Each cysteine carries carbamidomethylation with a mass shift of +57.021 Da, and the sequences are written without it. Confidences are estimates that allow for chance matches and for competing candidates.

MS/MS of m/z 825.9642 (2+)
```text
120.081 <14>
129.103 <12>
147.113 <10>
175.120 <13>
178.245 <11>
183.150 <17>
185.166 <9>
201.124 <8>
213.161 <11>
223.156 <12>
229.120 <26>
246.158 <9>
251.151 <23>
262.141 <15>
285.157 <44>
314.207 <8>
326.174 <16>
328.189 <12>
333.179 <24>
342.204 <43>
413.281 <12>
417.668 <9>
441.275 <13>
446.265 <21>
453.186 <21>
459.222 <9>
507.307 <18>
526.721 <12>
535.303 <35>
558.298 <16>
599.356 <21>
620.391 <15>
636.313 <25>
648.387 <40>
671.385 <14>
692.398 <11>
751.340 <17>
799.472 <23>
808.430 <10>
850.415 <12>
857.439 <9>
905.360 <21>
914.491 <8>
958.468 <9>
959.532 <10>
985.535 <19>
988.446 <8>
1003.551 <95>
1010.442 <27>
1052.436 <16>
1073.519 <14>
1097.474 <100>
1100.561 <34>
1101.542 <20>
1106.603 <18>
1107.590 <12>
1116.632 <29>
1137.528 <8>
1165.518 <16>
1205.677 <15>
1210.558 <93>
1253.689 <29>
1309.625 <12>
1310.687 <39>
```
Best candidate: GVQIHLPVDFVIADK
Match confidence: secure
PTMs: none
Formula: C77H123N19O21
Mass error: -0.1 ppm
Backbone bonds with an ion: 10 of 14
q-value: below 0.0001
Protein: Probable phosphoglycerate kinase (pgk-1, P91427)
Neutral mass: 1649.914 Da
Residues the ladder does not order: G1-Q3, P7-D9
Matched peaks: imm(F) (120.081) | a2 (129.103) | y1 (147.113) | y2 (262.141) | b3 (285.157) | y3 (333.179) | y4 (446.265) | a5 (507.307) | b5 (535.303) | int(PVDFV) (558.298) | a6 (620.391) | b6 (648.387) | int(PVDFVI) (671.385) | y6 (692.398) | b9 (959.532) | y9-H2O (985.535) | y9 (1003.551) | b10 (1106.603) | y10 (1116.632) | b11 (1205.677) | y11 (1253.689)
Probably co-isolated: HRDM[Oxidation]DYAFLPIDADSIPEVVR (3+, m/z 825.74): y1 (175.120) | y5 (599.356) | y7 (799.472) | b7 (905.360) | b8 (1052.436) | y10 (1100.561) | b9 (1165.518)

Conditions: Sample: Caenorhabditis elegans. Sample conditions: material: whole body; genotype: wild type; treatment: Pseudomonas lurida MYb11; time: 12 h post L4 (young adult); medium: peptone-free medium plates. Digestion was done with trypsin. Spectra were acquired by HCD fragmentation; the instrument was Orbitrap Fusion Lumos.